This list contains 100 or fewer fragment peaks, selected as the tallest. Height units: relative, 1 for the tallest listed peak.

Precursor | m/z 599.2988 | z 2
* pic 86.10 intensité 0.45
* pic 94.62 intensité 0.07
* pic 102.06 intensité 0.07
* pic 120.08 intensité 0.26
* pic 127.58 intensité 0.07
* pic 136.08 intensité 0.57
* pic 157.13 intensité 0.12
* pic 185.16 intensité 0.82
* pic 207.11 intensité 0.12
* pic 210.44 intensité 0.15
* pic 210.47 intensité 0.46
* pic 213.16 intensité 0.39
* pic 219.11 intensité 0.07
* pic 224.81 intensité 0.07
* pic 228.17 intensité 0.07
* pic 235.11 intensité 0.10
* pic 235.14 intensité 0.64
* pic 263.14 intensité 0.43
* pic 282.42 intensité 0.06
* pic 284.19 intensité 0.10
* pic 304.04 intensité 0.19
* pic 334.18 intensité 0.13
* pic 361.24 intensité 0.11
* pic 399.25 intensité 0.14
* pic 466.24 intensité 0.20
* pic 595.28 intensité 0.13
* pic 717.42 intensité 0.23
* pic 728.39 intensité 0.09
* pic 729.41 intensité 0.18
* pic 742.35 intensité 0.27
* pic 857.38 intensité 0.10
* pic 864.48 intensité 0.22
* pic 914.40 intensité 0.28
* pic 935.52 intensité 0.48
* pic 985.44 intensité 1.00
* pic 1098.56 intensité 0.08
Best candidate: VLAGDFEGFSR
Assignment confidence: 0.99
Elemental formula: C54H80N14O17; Mass error: +0.4 ppm; Intensity explained: 45%; Cleavages seen: 6 of 10; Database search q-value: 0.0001; Protein: Dense granule protein GRA9 (GRA9, A0A125YVM0); Taxon: Toxoplasma gondii; Residues whose order the peaks leave open: V1-L2, G8-R11
Peak labels:
985.44: y9
185.16: a2
86.10: imm L/I
213.16: b2
914.40: y8
742.35: y6
120.08: imm F
466.24: y4
595.28: y5
857.38: y7
102.06: imm E
Looks chimeric with: VYAFVQETLK (2+, m/z 599.33): b2 263.14, b3 334.18, y6 717.42, y7 864.48, y8 935.52

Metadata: The sample was taken from Toxoplasma gondii. Protein cleavage by trypsin. The mass spectrometer was Q Exactive HF.